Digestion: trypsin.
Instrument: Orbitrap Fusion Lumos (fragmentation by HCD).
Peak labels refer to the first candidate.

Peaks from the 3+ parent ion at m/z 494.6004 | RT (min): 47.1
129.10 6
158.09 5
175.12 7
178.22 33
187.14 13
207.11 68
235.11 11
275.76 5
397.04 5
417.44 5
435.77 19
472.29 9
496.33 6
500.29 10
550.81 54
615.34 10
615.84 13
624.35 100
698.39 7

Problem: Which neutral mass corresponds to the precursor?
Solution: 1480.779 Da. Working: subtract the proton mass 1.00728 from the m/z, then multiply by 3.

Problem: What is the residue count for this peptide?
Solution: Peptide length = 11 residues.

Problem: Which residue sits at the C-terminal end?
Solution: Arginine [R].

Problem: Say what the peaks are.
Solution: 175.12 [y1+ +R] | 472.29 [y4+ +PIS] | 435.77 [y6++ +K(+114.04)R] | 500.29 [y7++ +E] | 550.81 [y8++ +T] | 624.35 [y9++ +F] | 235.11 [b2+ +SF] | 158.09 [y1-NH3+] | 615.34 [y9-H2O++] | 615.84 [y9-NH3++] | 207.11 [a2+]

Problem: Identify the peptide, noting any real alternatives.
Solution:
1. SFFTEK(+114.04)RPISR	99%

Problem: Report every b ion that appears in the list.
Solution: b2.